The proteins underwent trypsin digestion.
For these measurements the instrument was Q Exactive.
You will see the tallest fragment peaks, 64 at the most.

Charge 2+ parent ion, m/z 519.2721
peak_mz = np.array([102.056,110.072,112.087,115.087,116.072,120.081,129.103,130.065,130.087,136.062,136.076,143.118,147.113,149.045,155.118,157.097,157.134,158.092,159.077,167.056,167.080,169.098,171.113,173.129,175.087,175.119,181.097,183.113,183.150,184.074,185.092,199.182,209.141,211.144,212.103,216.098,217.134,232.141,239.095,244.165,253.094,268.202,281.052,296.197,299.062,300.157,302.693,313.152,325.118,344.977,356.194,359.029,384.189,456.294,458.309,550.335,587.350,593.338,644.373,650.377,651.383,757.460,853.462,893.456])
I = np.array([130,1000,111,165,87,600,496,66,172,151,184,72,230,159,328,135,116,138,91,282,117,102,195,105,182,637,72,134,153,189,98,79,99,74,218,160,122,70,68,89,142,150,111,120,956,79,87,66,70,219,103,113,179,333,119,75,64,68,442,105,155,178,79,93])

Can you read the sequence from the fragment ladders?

Neutral mass 1036.530 Da (precursor m/z 519.2721, 2+).

y ladder, starting at 19.018 for water plus a proton, read from the C-terminus:
y1 175.119: +156.101 = R
y2 232.141: +57.022 = G
y4 458.309: +226.168 = a mass that would fit L/I + L/I
y5 587.350: +129.041 = E
y6 644.373: +57.023 = G
y7 757.460: +113.087 = L/I
Last y ion to MH+: 280.08 = a gap, not read here

Sequence with mass gaps: <280.08>LGE<226.168>GR. I and L are not distinguished.

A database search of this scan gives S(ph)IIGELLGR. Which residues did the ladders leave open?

280.08 = S(ph)I (calculated 280.082)
226.168 = LL (calculated 226.168)
Peptide mass: 1036.532 Da (calculated).

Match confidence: 99%
Matched peaks: 175.12 = y1 | 232.14 = y2 | 458.31 = y4 | 587.35 = y5 | 644.37 = y6 | 757.46 = y7 | 158.09 = y1-NH3 | 183.11 = b2-H3PO4 | 296.20 = b3-H3PO4 | 253.09 = a2 | 102.06 = imm(E) | 112.09 = imm(R-NH3)